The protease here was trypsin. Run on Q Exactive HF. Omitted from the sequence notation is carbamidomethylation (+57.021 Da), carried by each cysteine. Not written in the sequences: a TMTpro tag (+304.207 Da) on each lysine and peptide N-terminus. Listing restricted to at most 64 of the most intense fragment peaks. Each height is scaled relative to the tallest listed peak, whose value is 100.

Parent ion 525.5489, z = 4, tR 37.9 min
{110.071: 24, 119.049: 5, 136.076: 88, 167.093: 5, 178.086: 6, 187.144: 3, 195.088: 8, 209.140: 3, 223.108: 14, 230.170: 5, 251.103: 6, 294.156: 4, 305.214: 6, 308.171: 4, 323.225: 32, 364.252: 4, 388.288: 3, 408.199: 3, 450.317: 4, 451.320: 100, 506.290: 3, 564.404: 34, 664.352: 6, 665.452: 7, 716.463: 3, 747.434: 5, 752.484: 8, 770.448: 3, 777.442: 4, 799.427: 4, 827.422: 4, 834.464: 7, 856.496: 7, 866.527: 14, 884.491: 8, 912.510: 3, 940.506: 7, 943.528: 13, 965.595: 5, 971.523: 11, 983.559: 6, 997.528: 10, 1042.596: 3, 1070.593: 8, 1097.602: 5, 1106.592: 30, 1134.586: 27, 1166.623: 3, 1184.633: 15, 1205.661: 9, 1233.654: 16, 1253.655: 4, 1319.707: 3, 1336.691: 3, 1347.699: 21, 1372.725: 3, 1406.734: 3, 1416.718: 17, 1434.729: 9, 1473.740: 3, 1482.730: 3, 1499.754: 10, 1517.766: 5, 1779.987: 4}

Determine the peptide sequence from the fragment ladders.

For the precursor at m/z 525.5489 in charge state 4+, the neutral mass is 2098.166 Da.

y series, read from the C-terminus, starting from water plus a proton (19.018):
y1 451.320: +432.302 = K(+304.21)
y2 564.404: +113.084 = L/I
y3 665.452: +101.048 = T
y4 752.484: +87.032 = S
y5 866.527: +114.043 = N
y6 965.595: +99.068 = V
Last y -> MH+ (whole peptide): 1133.58 = a stretch that the mass alone does not identify

The b-ion series, read from the N-terminus, with a start of 1.007 (one proton):
b 827.422: +826.415 = a stretch that the mass alone does not identify
b 940.506: +113.084 = L/I
b 997.528: +57.022 = G
b 1134.586: +137.058 = H
b 1233.654: +99.068 = V
b 1347.699: +114.045 = N
b 1434.729: +87.030 = S
Remainder from the last b ion to MH+ minus water: 646.43 = a stretch that the mass alone does not identify

Putting the steps together: (826.415 Da)LGHVNSTLK. This is not a full sequence. I and L are not distinguished.

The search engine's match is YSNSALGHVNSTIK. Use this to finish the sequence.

826.415: [+304.2071]-YSNSA, 826.415 by calculation
The peptide's calculated mass is 2098.167 Da.

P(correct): 0.99
Peak annotations: 110.071 = Imm-H, 136.076 = Imm-Y, 167.093 = int(GH-28), 195.088 = int(GH), 294.156 = int(GHV), 305.214 = intact tag, 308.171 = int(LGH), 408.199 = int(GHVN), 451.320 = y1, 564.404 = y2, 665.452 = y3, 752.484 = y4, 799.427 = a5, 827.422 = b5, 866.527 = y5, 912.510 = a6, 940.506 = b6, 965.595 = y6, 997.528 = b7, 1106.592 = a8, 1134.586 = b8, 1205.661 = a9, 1233.654 = b9, 1319.707 = a10, 1347.699 = b10, 1406.734 = a11, 1416.718 = b11-18, 1434.729 = b11, 1517.766 = b12-18